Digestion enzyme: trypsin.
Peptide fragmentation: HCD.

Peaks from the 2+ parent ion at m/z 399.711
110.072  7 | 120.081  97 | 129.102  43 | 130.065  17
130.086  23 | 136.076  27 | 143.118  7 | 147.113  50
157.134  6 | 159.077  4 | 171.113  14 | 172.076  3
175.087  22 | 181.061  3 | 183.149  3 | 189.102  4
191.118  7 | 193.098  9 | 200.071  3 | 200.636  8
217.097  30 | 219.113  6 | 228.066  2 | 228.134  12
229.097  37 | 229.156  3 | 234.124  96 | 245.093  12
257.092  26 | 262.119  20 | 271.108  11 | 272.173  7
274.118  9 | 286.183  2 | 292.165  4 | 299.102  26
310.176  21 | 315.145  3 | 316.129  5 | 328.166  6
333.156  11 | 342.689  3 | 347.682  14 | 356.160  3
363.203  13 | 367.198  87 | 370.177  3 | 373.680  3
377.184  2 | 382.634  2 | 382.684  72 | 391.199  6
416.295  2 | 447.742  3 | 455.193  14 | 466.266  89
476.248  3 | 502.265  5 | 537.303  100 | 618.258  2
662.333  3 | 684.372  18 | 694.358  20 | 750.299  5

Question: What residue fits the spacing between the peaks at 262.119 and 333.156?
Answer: Gap of 71.037 observed, consistent with residue mass 71.037 for alanine (A).

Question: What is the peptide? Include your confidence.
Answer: NFAVGYK - confident, 99%

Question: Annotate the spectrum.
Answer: {"120.081": "imm(F)", "129.102": "y1-H2O", "130.086": "y1-NH3", "136.076": "imm(Y)", "143.118": "int(AV-CO)", "147.113": "y1", "171.113": "int(AV)", "191.118": "int(FA-CO)", "219.113": "int(FA)", "228.134": "int(AVG)", "234.124": "a2", "245.093": "b2-NH3", "262.119": "b2", "292.165": "y2-H2O", "310.176": "y2", "315.145": "b3-H2O", "316.129": "b3-NH3", "333.156": "b3", "342.689": "y6 2+", "367.198": "y3", "391.199": "parent-NH3 2+", "466.266": "y4", "537.303": "y5", "684.372": "y6"}